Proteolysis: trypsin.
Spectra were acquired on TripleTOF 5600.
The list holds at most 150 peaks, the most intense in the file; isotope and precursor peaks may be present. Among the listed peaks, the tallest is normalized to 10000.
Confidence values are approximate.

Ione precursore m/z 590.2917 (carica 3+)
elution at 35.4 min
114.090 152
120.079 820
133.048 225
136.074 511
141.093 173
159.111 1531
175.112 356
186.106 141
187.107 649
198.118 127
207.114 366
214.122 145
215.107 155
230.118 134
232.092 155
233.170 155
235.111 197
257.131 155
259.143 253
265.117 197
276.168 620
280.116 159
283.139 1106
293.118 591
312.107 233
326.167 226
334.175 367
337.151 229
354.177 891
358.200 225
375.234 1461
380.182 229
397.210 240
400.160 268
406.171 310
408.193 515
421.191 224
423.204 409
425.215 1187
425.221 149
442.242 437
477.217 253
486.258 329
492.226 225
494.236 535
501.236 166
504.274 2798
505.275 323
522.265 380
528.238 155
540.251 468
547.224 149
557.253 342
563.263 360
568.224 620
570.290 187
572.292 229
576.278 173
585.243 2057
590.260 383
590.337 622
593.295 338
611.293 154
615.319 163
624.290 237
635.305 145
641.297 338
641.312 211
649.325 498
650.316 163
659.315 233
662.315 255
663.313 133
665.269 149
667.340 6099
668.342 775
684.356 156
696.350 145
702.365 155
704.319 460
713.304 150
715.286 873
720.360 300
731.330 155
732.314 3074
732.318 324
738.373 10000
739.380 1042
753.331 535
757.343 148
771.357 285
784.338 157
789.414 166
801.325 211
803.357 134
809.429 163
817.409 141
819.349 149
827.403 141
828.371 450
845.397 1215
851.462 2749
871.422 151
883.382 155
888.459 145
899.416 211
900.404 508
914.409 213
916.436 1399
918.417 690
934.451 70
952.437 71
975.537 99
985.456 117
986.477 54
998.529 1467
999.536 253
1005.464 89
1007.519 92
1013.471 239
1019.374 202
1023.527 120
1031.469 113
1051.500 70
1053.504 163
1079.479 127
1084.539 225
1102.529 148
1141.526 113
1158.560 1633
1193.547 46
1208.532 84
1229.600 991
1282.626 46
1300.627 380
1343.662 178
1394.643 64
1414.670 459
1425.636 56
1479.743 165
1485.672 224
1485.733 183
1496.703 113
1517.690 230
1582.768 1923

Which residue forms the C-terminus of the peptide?
Residue: arginine (R).

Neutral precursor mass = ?
Mass (neutral) 1767.853 Da, computed as (m/z − 1.00728) × 3.

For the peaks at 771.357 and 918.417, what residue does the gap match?
The two peaks differ by 147.060; this matches phenylalanine (F), residue mass 147.068.

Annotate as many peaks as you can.
y(2) at 276.168, y(3) at 375.234, y(4) at 504.274, y(5) at 667.340, y(5)²⁺ at 334.175, y(6) at 738.373, y(7) at 851.462, y(8) at 998.529, y(9) at 1158.560, y(10) at 1229.600, y(11) at 1300.627, y(12) at 1414.670, y(13) at 1485.733, y(14) at 1582.768, b(2) at 187.107, b(8) at 771.357, b(9) at 918.417, b(11) at 1102.529, b(13) at 1394.643, y(2)-NH3 at 259.143, y(4)-H2O at 486.258, y(5)-H2O at 649.325, y(5)-NH3 at 650.316, y(6)-H2O at 720.360, y(9)-NH3 at 1141.526, y(11)-H2O at 1282.626, b(6)-H2O at 522.265, b(7)-H2O at 593.295, b(8)-H2O at 753.331, b(9)-H2O at 900.404, b(10)-H2O at 1013.471, b(11)-H2O at 1084.539, a(2) at 159.111, int. PAN at 283.139, int. PANA at 354.177, int. C(+57.02)FL at 421.191, int. PANAA at 425.215, int. AC(+57.02)FL at 492.226, int. PANAAC(+57.02) at 585.243, Imm-F at 120.079, Imm-Y at 136.074, y(4)+i at 505.275, y(5)+i at 668.342, y(6)+i at 739.380, y(8)+i at 999.536

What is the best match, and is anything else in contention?
SVPANAAC(+57.02)FLAYEVTR
ID confidence: confident

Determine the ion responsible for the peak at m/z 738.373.
The peak at m/z 738.373 belongs to y(6), i.e. the last 6 residues (AYEVTR), charge 1+.